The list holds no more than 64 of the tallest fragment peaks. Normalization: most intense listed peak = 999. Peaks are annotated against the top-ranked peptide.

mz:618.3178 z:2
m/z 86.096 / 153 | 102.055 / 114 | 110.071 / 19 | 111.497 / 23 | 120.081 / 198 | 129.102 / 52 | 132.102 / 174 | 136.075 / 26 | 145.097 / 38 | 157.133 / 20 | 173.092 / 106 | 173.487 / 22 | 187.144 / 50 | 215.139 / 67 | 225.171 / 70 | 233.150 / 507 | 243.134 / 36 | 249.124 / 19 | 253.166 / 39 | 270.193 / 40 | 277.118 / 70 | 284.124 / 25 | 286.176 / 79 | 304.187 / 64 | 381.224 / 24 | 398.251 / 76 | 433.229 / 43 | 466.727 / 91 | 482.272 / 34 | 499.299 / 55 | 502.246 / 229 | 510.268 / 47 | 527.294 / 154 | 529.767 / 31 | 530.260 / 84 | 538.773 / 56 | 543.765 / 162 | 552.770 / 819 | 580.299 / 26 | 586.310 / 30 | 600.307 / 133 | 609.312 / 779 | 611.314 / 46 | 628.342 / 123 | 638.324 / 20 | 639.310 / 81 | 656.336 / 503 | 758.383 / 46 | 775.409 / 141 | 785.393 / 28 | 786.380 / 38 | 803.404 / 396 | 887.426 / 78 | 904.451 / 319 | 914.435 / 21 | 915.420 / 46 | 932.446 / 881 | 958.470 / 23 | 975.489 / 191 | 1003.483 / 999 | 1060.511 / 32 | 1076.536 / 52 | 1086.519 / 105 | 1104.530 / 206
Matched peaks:
86.096 imm. L/I
102.055 imm. E
120.081 imm. F
132.102 y1+
145.097 AT-CO internal
173.092 AT internal
215.139 y2-H2O+
233.150 y2+
249.124 EF-CO internal
253.166 b2-NH3+
270.193 b2+
277.118 EF internal
286.176 y3-H2O+
304.187 y3+
381.224 b3-NH3+
398.251 b3+
433.229 y4+
466.727 b7++
499.299 a4+
502.246 b8++
510.268 b4-NH3+
527.294 b4+
543.765 b9-H2O++
552.770 b9++
580.299 y5+
609.312 parent-H2O++
628.342 a5+
638.324 b5-H2O+
639.310 b5-NH3+
656.336 b5+
775.409 a6+
785.393 b6-H2O+
786.380 b6-NH3+
803.404 b6+
904.451 a7+
914.435 b7-H2O+
915.420 b7-NH3+
932.446 b7+
975.489 a8+
1003.483 b8+
1076.536 a9+
1086.519 b9-H2O+
1104.530 b9+
Likeliest peptide: RLQEEFEATL
Certainty: almost certain
Mods: none | Molecular formula: C54H86N14O19 | Calculated mass: 1234.6194 Da | From protein: Mitoguardin 1 (MIGA1, Q8NAN2) | Organism: Homo sapiens

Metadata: Sample: Homo sapiens. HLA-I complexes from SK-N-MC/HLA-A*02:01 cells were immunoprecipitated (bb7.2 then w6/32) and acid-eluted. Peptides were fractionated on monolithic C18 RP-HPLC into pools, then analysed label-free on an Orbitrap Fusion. Recorded for this sample: run type: fraction series; strain: SK-N-MC expressing HLA-A*02:01; material: cells; health: Ewing sarcoma; treatment: interferon gamma; dose: 100 IU/mL; time: 24 h; extract: HLA class I peptides (bb7.2 immunoprecipitation); fraction: 1. The spectra come from peptides that were not subjected to protease digestion. Acquisition: HCD on Orbitrap Fusion.